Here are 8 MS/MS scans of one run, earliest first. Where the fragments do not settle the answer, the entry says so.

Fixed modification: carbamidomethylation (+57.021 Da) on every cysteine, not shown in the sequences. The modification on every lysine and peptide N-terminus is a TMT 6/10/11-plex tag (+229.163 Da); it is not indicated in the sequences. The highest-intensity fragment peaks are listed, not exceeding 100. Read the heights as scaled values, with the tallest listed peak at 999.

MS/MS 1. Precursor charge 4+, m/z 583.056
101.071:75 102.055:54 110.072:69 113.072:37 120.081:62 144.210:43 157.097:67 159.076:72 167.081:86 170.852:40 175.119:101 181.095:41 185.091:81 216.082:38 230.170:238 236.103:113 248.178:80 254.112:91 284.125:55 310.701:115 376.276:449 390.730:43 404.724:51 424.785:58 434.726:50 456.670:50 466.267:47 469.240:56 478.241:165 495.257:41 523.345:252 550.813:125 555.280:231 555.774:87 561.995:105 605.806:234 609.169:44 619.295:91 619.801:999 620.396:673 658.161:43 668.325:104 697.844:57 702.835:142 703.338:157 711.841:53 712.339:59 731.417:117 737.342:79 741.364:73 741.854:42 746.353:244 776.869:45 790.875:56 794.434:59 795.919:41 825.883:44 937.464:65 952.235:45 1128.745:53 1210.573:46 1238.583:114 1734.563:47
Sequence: RHESESPGEPSSAQPFK selected as M+1 (confidence 0.99)
Mods: only the fixed ones
Formula: C95[13C]8H160N26[15N]2O33
Calculated mass: 2327.1912 Da
Matched intensity: 67%
Explained peaks:
mz,ion
376.28,y1
523.35,y2
620.40,y3
310.70,y3²⁺
434.73,b5²⁺
478.24,b6²⁺
555.28,b8²⁺
1238.58,b9
619.80,b9²⁺
668.33,b10²⁺
711.84,b11²⁺
790.88,b13²⁺
937.46,b6-H2O
469.24,b6-H2O²⁺
702.84,b11-H2O²⁺
746.35,b12-H2O²⁺
157.10,internal SP-CO
159.08,internal SA
167.08,internal SP-H2O
185.09,internal SP
284.13,internal PGE
101.07,immonium Q
102.06,immonium E
110.07,immonium H
120.08,immonium F
230.17,whole tag
703.34,b11-H2O²⁺ isotope
712.34,b11²⁺ isotope

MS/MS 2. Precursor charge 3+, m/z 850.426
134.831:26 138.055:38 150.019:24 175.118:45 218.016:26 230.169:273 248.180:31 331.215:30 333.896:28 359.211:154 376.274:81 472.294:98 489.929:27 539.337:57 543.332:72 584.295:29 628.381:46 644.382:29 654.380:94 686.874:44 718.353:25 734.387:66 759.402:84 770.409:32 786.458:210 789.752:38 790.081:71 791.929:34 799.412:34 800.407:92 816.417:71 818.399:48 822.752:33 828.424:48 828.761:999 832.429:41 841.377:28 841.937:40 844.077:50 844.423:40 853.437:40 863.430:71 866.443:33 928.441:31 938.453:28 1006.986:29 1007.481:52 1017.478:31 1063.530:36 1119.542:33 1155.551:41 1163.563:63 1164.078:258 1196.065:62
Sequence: ELATDEECPKM(ox)CAYK selected as M+1 (confidence 0.98)
Mods: oxidation on M11
Formula: C100[13C]12H181N22[15N]3O35S3
Calculated mass: 2547.2628 Da
Matched intensity: 50%
Explained peaks:
mz,ion
376.27,y1
539.34,y2
770.41,y4
359.21,b1
472.29,b2
543.33,b3
644.38,b4
759.40,b5
816.42,b10²⁺
853.44,y5-CH4SO
331.22,a1
828.76,precursor-CH4SO³⁺
844.42,precursor-NH3³⁺
230.17,whole tag

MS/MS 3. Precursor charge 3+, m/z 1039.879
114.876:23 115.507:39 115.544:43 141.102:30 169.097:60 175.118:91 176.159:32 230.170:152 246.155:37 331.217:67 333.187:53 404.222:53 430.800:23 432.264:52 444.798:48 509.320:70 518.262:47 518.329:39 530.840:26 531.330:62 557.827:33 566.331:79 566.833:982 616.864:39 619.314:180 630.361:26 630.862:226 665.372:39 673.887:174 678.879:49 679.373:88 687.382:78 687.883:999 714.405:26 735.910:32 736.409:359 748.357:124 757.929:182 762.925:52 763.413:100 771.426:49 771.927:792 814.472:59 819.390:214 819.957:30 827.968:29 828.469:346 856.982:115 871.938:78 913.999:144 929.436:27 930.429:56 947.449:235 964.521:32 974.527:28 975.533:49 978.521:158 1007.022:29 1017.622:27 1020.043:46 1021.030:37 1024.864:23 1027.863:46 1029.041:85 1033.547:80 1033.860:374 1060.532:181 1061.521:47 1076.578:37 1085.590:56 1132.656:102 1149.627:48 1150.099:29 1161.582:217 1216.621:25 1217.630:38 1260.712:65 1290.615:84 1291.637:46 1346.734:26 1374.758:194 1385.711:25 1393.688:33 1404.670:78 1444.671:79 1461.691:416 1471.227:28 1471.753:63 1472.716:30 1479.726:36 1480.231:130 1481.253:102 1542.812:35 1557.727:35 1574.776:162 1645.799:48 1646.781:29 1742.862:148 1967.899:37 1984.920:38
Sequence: TTVKEDQNPALGNETLQAETNASAR selected as M+1 (confidence 0.99)
Mods: only the fixed ones
Formula: C124[13C]8H220N36[15N]2O48
Calculated mass: 3115.6151 Da
Matched intensity: 82%
Taxon: Gallus gallus
Explained peaks:
mz,ion
175.12,y1
246.16,y2
333.19,y3
404.22,y4
518.26,y5
619.31,y6
748.36,y7
819.39,y8
947.45,y9
1060.53,y10
1161.58,y11
1290.62,y12
1404.67,y13
1461.69,y14
1574.78,y15
1645.80,y16
1742.86,y17
871.94,y17²⁺
1393.69,y24²⁺
331.22,b1
432.26,b2
531.33,b3
444.80,b4²⁺
1017.62,b5
509.32,b5²⁺
1132.66,b6
566.83,b6²⁺
1260.71,b7
630.86,b7²⁺
1374.76,b8
687.88,b8²⁺
736.41,b9²⁺
771.93,b10²⁺
828.47,b11²⁺
856.98,b12²⁺
914.00,b13²⁺
978.52,b14²⁺
1029.04,b15²⁺
1085.59,b16²⁺
1149.63,b17²⁺
1471.75,b24²⁺
929.44,y9-H2O
930.43,y9-NH3
1444.67,y14-NH3
1557.73,y15-NH3
557.83,b6-H2O²⁺
678.88,b8-H2O²⁺
679.37,b8-NH3²⁺
762.93,b10-H2O²⁺
763.41,b10-NH3²⁺
819.96,b11-NH3²⁺
1020.04,b15-H2O²⁺
1076.58,b16-H2O²⁺
1033.55,precursor-H2O³⁺
1033.86,precursor-NH3³⁺
141.10,internal PA-CO
169.10,internal PA
230.17,whole tag

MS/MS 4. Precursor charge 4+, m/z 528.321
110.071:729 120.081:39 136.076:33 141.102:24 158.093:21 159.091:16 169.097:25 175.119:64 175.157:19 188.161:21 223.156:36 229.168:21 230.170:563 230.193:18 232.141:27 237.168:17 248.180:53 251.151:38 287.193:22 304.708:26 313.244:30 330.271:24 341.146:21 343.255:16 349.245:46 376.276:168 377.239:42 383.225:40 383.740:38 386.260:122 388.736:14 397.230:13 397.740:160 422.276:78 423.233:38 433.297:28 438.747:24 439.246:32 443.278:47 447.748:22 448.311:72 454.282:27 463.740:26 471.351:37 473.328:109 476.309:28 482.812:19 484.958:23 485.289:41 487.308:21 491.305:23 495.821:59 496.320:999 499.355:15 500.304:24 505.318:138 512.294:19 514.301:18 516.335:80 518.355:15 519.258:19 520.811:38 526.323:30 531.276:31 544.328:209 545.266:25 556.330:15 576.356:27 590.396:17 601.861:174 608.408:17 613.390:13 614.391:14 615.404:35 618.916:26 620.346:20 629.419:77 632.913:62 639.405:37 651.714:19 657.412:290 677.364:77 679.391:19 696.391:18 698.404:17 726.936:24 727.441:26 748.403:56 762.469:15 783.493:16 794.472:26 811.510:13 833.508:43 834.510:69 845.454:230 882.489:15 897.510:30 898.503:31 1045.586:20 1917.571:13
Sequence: GVGTLHLKPAGN(deam)EK selected as M+1 (confidence 0.90)
Mods: deamidation on N12
Formula: C86[13C]12H164N21[15N]3O26
Calculated mass: 2108.2562 Da
Matched intensity: 58%
Taxon: Gallus gallus
Explained peaks:
mz,ion
376.28,y1
505.32,y2
620.35,y3
677.36,y4
748.40,y5
845.45,y6
423.23,y6²⁺
601.86,y7²⁺
726.94,y9²⁺
484.96,y9³⁺
556.33,y11³⁺
287.19,b1
386.26,b2
443.28,b3
544.33,b4
657.41,b5
794.47,b6
397.74,b6²⁺
454.28,b7²⁺
632.91,b8²⁺
422.28,b8³⁺
487.31,y2-H2O
526.32,b4-H2O
639.41,b5-H2O
388.74,b6-H2O²⁺
516.34,a4
629.42,a5
141.10,internal PA-CO
169.10,internal PA
223.16,internal LH-CO
251.15,internal LH
341.15,internal PAGN(deam)
471.35,internal LK
608.41,internal HLK
110.07,immonium H
230.17,whole tag
485.29,y9³⁺ isotope
727.44,y9²⁺ isotope

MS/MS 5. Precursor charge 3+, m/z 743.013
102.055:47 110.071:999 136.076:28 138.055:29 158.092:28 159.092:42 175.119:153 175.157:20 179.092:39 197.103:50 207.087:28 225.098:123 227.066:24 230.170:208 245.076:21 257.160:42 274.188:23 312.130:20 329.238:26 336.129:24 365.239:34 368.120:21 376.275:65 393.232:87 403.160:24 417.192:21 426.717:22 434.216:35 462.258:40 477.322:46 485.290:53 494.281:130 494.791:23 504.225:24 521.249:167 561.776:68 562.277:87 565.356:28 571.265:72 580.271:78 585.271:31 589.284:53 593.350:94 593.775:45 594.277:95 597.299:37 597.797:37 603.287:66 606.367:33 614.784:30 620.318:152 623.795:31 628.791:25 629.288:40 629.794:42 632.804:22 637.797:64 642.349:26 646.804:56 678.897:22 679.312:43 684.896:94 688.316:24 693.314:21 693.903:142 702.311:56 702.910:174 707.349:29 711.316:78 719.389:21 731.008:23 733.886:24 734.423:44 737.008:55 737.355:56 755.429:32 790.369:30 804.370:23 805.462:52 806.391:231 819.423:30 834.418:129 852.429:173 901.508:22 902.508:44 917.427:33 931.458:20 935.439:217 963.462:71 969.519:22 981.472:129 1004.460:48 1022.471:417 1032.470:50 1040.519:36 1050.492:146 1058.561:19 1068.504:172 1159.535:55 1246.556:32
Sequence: no reliable match

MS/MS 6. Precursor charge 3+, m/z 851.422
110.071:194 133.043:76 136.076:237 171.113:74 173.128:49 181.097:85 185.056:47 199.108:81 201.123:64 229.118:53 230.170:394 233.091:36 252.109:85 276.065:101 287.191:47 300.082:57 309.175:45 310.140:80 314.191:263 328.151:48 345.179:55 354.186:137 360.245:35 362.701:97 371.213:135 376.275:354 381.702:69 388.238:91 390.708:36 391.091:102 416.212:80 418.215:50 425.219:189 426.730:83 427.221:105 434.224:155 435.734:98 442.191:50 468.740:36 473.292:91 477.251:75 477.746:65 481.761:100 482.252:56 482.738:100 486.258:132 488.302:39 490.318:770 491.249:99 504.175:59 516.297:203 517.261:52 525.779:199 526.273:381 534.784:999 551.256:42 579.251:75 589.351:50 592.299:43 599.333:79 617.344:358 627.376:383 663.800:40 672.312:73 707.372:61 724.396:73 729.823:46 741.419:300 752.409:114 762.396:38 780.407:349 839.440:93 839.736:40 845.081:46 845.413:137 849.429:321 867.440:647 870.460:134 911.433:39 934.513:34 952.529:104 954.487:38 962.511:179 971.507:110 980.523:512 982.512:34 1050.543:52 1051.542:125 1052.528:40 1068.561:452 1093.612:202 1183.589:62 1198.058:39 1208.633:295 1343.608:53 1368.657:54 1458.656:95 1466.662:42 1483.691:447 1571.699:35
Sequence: GTQTYSIIDCDPTENHNK selected as M+1 (confidence 0.99)
Mods: only the fixed ones
Formula: C102[13C]8H173N27[15N]2O38S
Calculated mass: 2550.2426 Da
Matched intensity: 87%
Taxon: Gallus gallus
Explained peaks:
mz,ion
376.28,y1
490.32,y2
627.38,y3
314.19,y3²⁺
741.42,y4
371.21,y4²⁺
870.46,y5
435.73,y5²⁺
971.51,y6
486.26,y6²⁺
1068.56,y7
534.78,y7²⁺
1183.59,y8
592.30,y8²⁺
1343.61,y9
672.31,y9²⁺
1458.66,y10
729.82,y10²⁺
287.19,b1
388.24,b2
516.30,b3
617.34,b4
780.41,b5
867.44,b6
980.52,b7
1093.61,b8
1208.63,b9
1368.66,b10
1483.69,b11
473.29,y2-NH3
724.40,y4-NH3
362.70,y4-NH3²⁺
426.73,y5-H2O²⁺
427.22,y5-NH3²⁺
954.49,y6-NH3
477.25,y6-H2O²⁺
477.75,y6-NH3²⁺
1050.54,y7-H2O
1051.54,y7-NH3
525.78,y7-H2O²⁺
526.27,y7-NH3²⁺
663.80,y9-NH3²⁺
599.33,b4-H2O
762.40,b5-H2O
849.43,b6-H2O
962.51,b7-H2O
1466.66,b11-NH3
360.25,a2
488.30,a3
589.35,a4
752.41,a5
839.44,a6
952.53,a7
845.08,precursor-H2O³⁺
845.41,precursor-NH3³⁺
171.11,internal PT-CO
173.13,internal SI-CO
181.10,internal PT-H2O
199.11,internal PT
201.12,internal SI
229.12,internal ID
252.11,internal NH
276.07,internal DC
310.14,internal PTE-H2O
328.15,internal PTE
391.09,internal DCD
442.19,internal PTEN
504.18,internal IDCD
579.25,internal PTENH
110.07,immonium H
133.04,immonium C(cam)
136.08,immonium Y
230.17,whole tag

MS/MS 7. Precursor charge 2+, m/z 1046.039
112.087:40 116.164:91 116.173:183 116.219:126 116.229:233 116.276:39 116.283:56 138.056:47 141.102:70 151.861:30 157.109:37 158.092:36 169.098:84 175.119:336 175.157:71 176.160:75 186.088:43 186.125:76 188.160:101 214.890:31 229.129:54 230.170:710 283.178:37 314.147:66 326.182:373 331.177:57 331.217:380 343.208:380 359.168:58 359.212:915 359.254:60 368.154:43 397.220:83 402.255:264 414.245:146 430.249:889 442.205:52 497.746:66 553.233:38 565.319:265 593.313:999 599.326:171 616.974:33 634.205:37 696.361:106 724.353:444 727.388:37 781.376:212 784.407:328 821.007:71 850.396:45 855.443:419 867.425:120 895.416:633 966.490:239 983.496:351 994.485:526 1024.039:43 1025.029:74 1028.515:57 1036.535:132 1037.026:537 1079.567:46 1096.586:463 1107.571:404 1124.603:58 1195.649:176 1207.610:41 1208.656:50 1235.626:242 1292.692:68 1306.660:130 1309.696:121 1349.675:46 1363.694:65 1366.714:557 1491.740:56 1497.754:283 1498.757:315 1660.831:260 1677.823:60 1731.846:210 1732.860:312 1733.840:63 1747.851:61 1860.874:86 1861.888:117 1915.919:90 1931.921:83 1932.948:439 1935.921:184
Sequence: EAYMGNVLQAGQGQAPAR selected as M+1 (confidence 0.99)
Mods: only the fixed ones
Formula: C86[13C]4H145N26[15N]O28S
Calculated mass: 2089.0578 Da
Matched intensity: 81%
Taxon: Gallus gallus
Explained peaks:
mz,ion
175.12,y1
343.21,y3
414.25,y4
599.33,y6
727.39,y7
784.41,y8
855.44,y9
983.50,y10
1096.59,y11
1195.65,y12
1309.70,y13
1366.71,y14
1497.75,y15
1660.83,y16
1731.85,y17
359.21,b1
430.25,b2
593.31,b3
724.35,b4
781.38,b5
895.42,b6
994.49,b7
1107.57,b8
1235.63,b9
1306.66,b10
1363.69,b11
1491.74,b12
1747.85,b15
157.11,y1-H2O
158.09,y1-NH3
229.13,y2-NH3
326.18,y3-NH3
397.22,y4-NH3
1079.57,y11-NH3
1349.68,y14-NH3
331.22,a1
402.26,a2
565.32,a3
696.36,a4
867.43,a6
966.49,a7
1036.54,precursor-H2O²⁺
1037.03,precursor-NH3²⁺
141.10,internal AP-CO
169.10,internal AP
186.09,internal GQ
314.15,internal QGQ
112.09,immonium R-NH3
230.17,whole tag
1498.76,y15 isotope
1732.86,y17 isotope

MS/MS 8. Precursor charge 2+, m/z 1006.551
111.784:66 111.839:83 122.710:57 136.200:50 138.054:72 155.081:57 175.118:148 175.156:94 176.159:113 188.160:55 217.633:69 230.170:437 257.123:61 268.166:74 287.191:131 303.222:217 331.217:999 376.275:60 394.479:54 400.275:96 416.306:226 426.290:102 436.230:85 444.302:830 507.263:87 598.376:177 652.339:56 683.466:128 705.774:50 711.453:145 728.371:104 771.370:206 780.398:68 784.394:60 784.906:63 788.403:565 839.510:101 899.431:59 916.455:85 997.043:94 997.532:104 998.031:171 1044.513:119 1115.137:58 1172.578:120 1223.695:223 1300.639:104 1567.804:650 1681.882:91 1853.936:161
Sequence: TLPGIQQQQPPSAFNR selected as M+1 (confidence 0.99)
Mods: only the fixed ones
Formula: C86[13C]4H144N25[15N]O26
Calculated mass: 2010.0850 Da
Matched intensity: 80%
Taxon: Gallus gallus
Explained peaks:
mz,ion
175.12,y1
436.23,y3
507.26,y4
788.40,y7
916.46,y8
1044.51,y9
1172.58,y10
1300.64,y11
1567.80,y14
784.39,y14²⁺
331.22,b1
444.30,b2
598.38,b4
711.45,b5
839.51,b6
1223.70,b9
771.37,y7-NH3
899.43,y8-NH3
426.29,b2-H2O
303.22,a1
416.31,a2
683.47,a5
997.04,precursor-H2O²⁺
997.53,precursor-NH3²⁺
155.08,internal PG
257.12,internal QQ
268.17,internal LPG
652.34,internal PGIQQQ
230.17,whole tag
998.03,precursor-NH3²⁺ isotope

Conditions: The biological source of the sample is Gallus gallus. The study examines how reticuloendotheliosis virus infection changes the proteome of the chicken bursa of Fabricius over time. Uninfected control chickens were compared with chickens 7, 14, 21 and 28 days after intraperitoneal infection, three chickens per group, using TMT labelling with all groups pooled in each multiplexed set. Experimental condition: strain: specific-pathogen-free chicken; material: bursa of Fabricius; fraction: 5. Digestion protease: trypsin. Note that the data were acquired on Q Exactive Plus with HCD fragmentation.